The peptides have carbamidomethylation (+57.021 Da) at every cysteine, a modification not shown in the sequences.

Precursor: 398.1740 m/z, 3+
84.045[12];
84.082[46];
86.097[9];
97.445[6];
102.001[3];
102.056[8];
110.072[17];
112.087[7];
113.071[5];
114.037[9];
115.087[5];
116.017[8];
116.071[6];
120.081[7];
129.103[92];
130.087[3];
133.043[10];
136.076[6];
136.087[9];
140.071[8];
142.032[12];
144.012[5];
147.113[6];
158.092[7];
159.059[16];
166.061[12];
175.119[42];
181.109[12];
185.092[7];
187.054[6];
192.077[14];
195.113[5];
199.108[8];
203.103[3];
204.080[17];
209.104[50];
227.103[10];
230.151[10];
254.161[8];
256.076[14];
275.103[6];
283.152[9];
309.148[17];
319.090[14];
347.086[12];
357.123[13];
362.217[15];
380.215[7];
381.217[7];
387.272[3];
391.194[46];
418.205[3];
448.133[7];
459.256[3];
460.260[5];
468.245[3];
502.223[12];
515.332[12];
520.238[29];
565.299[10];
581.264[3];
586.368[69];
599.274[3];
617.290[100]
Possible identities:
- [Delta:H(2)C(2)]-CCTKPESER [very likely]
Modified residues: an acetaldehyde adduct on the N-terminus | Calculated monoisotopic mass: 1191.5012 Da | Mass error: -0.9 ppm | Backbone bonds with an ion: 7 of 8 | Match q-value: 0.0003 | Organism: Bos taurus | Order not shown by the fragments: S7-E8
Peak labels: 84.045 is Imm-E-18; 84.082 is Imm-K-17; 102.056 is Imm-E; 112.087 is Imm-R-17; 133.043 is Imm-C(cam); 158.092 is y1-17; 159.059 is a1; 175.119 is y1; 187.054 is b1; 309.148 is y5(2+); 319.090 is a2; 347.086 is b2; 391.194 is y3; 448.133 is b3; 502.223 is y4-18; 520.238 is y4; 599.274 is y5-18; 617.290 is y5

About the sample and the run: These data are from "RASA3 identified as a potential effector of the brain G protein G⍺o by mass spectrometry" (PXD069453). The sample was taken from Mus musculus. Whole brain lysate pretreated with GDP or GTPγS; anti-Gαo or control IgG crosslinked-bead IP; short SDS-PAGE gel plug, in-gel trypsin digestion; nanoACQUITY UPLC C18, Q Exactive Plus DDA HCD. The sample: material: whole brain lysate immunoprecipitate; treatment: control IgG IP; extract: gel plug in-gel tryptic digest. Enzyme: trypsin. Spectra from Q Exactive Plus, fragmentation method HCD.